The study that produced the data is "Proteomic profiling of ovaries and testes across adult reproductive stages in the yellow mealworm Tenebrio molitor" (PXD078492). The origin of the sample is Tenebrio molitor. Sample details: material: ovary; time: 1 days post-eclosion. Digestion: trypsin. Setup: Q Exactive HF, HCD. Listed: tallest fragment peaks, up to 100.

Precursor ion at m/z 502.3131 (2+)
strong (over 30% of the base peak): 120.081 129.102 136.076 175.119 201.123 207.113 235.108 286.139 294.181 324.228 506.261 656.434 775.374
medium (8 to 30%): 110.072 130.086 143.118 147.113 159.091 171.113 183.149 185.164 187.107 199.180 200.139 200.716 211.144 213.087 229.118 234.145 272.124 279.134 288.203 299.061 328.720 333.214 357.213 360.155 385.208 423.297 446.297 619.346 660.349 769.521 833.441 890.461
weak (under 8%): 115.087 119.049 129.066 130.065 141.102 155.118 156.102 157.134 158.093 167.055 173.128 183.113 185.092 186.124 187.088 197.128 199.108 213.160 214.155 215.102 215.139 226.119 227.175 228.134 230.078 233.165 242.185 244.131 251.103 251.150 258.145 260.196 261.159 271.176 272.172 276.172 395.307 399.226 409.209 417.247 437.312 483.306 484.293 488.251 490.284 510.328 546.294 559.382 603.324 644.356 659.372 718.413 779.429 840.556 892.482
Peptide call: YAIPIIVSK
Conf.: 99%
Modifications: none
Error: +0.3 ppm
Intensity explained: 33%
Backbone bonds with an ion: 8 of 8
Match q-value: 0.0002
Measured neutral mass: 1002.612 Da
Fragment assignments:
m/z 129.10: y1-H2O
m/z 130.09: y1-NH3
m/z 136.08: Y immonium
m/z 147.11: y1
m/z 207.11: a2
m/z 215.14: y4-NH3++
m/z 234.15: y2
m/z 235.11: b2
m/z 324.23: internal IPI
m/z 328.72: y6++
m/z 333.21: y3
m/z 423.30: internal PIIV
m/z 437.31: internal IPII
m/z 446.30: y4
m/z 510.33: internal PIIVS
m/z 559.38: y5
m/z 656.43: y6
m/z 769.52: y7
m/z 840.56: y8
Further peaks fit a co-eluting peptide: LGDVIPDFK (2+), giving b2 171.11, b3 286.14, y2 294.18, b4 385.21, y3 409.21, y4 506.26, y5 619.35, y6 718.41, y7 833.44, y8 890.46